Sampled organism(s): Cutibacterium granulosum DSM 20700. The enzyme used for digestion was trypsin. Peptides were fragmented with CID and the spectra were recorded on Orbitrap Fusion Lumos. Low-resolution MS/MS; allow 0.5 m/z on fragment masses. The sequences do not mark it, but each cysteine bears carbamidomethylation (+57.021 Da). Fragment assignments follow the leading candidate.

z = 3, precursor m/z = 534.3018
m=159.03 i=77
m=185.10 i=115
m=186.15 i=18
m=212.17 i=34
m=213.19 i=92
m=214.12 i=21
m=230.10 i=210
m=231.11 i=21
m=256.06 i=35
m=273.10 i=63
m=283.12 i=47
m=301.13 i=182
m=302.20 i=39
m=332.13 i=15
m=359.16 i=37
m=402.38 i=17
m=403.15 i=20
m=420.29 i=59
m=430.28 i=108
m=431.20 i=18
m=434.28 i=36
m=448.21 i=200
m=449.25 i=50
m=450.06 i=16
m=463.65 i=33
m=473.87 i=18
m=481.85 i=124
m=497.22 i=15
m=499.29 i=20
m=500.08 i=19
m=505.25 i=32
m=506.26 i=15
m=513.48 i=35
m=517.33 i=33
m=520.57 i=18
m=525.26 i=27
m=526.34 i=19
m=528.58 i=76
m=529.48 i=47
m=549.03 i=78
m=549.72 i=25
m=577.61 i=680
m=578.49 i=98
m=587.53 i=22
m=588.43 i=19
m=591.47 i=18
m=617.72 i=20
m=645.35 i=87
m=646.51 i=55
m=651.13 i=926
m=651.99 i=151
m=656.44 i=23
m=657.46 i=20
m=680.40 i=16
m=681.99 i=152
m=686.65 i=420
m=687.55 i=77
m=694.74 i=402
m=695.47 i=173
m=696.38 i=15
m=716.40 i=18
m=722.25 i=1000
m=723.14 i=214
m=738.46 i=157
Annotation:
513.48 y9 2+
549.03 y10 2+
577.61 y11 2+
651.13 y12 2+
686.65 y13 2+
722.25 y14 2+
481.85 y14 3+
159.03 b2
230.10 b3
301.13 b4
448.21 b5
505.25 b6
212.17 b3-H2O
283.12 b4-H2O
430.28 b5-H2O
431.20 b5-H2O iso1
Best candidate: SAAAFGAQGVLIPSRR (near certain, 99%)
PTMs: none | Elemental formula: C70H117N23O20 | Precursor error: -0.6 ppm | Matched intensity: 60% | Bond coverage: 6 of 15 | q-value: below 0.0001 | Precursor neutral mass: 1599.884 Da